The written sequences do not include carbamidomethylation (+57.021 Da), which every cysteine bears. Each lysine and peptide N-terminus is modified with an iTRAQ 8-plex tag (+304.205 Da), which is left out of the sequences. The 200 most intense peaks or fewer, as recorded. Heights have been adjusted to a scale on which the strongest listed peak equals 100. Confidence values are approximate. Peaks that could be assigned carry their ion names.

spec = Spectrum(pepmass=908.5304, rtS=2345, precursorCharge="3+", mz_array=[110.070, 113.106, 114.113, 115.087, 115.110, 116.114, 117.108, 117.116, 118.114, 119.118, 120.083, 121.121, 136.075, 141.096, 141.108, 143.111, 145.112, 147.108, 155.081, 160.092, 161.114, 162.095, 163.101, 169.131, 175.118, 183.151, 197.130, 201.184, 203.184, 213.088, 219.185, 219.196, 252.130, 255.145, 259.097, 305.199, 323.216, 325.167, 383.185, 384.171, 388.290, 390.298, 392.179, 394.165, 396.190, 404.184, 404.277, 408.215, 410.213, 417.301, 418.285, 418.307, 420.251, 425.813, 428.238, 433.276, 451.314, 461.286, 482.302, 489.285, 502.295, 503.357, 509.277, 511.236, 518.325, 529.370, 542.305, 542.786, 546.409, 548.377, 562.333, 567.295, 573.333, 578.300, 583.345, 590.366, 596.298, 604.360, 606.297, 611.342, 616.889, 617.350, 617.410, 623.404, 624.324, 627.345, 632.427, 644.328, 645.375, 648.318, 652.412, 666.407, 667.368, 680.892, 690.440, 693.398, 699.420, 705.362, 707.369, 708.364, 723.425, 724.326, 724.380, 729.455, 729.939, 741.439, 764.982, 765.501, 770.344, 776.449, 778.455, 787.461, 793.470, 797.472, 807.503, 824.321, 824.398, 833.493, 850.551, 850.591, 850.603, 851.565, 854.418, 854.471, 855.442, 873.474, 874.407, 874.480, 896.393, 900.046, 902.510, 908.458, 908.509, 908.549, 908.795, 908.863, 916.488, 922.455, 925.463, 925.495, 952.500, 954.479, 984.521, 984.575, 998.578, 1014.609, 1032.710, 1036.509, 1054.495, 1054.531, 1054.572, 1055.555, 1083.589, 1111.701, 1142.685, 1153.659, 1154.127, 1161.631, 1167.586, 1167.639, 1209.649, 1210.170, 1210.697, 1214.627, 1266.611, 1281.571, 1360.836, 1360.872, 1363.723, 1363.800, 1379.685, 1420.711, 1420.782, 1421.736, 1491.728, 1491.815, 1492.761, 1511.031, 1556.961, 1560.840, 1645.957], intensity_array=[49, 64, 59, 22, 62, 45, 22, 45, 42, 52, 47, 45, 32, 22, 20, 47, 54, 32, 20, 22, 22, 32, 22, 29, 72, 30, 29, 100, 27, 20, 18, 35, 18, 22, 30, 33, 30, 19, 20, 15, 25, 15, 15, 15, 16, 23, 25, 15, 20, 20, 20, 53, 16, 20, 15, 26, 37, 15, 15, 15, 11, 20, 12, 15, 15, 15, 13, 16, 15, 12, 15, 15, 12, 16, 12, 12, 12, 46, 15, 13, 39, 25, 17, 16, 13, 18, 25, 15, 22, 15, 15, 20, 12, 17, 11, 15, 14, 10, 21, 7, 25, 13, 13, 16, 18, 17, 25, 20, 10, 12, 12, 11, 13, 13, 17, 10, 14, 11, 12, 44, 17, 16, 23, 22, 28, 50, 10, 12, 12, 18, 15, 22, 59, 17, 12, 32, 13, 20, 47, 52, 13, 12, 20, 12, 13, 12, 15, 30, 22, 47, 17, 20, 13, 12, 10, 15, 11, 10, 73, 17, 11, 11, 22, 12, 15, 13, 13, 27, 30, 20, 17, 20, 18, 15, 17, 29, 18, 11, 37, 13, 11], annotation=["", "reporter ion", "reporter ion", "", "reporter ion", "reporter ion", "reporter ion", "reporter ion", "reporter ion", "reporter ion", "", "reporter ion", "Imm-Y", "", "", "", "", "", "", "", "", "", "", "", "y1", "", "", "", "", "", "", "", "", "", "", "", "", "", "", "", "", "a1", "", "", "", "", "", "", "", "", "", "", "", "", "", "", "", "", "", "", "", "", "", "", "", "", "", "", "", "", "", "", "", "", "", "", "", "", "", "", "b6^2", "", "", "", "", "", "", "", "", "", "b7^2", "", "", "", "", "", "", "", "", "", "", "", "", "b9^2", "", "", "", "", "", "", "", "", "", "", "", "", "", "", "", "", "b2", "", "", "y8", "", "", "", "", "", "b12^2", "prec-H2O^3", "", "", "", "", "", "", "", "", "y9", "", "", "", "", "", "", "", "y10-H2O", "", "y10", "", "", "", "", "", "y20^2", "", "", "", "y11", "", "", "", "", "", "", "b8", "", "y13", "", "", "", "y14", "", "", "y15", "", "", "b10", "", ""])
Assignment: LKPIGDAGPVIEAGGIFAYAR (highly likely)
Modifications: only the fixed ones; Formula: C112[13C]14H203N31[15N]2O33; Bond coverage: 11 of 20; Precursor neutral mass: 2722.569 Da; Stretches of unproven order: P3-D6, G14-A20

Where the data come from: The origin of the sample is Oryza sativa. The digest was prepared with trypsin.